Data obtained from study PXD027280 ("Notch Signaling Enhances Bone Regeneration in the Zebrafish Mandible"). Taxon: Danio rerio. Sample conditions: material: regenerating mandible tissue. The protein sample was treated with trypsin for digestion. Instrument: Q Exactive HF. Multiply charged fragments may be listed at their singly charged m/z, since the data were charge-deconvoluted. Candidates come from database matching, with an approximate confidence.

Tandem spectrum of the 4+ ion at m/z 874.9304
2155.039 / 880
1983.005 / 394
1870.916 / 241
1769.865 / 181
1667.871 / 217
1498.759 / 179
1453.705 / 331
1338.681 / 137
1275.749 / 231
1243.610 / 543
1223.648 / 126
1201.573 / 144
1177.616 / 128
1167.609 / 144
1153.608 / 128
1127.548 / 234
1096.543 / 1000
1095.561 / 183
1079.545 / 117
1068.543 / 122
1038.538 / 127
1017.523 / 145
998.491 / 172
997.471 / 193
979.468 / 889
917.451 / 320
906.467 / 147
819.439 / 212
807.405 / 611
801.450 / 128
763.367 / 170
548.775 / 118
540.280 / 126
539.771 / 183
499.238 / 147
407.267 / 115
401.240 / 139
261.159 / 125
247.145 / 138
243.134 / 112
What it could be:
1) RPEPGPEFSVFVGDLTSEVDDYQLHQFFLK: 0.90
Modified residues: none | Elemental formula: C162H234N38O49 | Theoretical neutral mass: 3495.6987 Da | Precursor mass error: -1.8 ppm | Intensity explained: 61% | Cleavages seen: 11 of 29 | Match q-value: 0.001
Assignments: internal VF (247.145), internal FL (261.159), y3 (407.267), b9^2 (499.238), b10-H2O^2 (539.771), b10^2 (548.775), b7 (763.367), y6 (819.439), b9-H2O (979.468), b9 (997.471), a10 (1068.543), b10 (1096.543), y19^2 (1127.548), y9 (1223.648), b11 (1243.610), y10 (1338.681), y11 (1453.705), y16 (1983.005), y18 (2155.039)